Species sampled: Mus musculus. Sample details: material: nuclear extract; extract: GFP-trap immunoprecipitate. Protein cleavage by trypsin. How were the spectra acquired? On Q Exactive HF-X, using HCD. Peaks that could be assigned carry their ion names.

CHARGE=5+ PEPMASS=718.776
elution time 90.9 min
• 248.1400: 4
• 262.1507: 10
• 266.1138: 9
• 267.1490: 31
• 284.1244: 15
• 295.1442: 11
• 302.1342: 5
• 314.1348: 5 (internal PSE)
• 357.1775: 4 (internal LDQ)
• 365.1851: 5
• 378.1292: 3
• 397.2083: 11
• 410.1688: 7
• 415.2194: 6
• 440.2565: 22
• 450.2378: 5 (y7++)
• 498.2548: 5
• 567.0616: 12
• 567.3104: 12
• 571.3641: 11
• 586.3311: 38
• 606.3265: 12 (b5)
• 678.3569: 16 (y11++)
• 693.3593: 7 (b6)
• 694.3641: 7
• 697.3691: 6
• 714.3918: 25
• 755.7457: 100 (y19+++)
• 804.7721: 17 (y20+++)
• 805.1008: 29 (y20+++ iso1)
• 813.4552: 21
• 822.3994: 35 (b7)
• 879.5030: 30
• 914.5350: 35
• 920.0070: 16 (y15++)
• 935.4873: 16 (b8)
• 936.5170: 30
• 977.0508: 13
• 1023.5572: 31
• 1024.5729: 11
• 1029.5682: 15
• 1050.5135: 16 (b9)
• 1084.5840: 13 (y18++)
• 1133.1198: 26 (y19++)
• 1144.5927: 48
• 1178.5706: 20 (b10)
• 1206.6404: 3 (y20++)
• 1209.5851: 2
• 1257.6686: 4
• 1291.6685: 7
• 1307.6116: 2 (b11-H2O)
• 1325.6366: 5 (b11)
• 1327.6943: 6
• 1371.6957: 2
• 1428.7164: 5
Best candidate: KSINYSELDQFPSELEKLISQIQPEVNRER 90%
Modified residues: none
Calculated monoisotopic mass: 3588.8424 Da
Bonds covered: 11 of 29
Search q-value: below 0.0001
Organism: Mus musculus
Residues the ladder does not order: K1-Y5, S13-L15, E16-I19, S20-Q23, P24-R30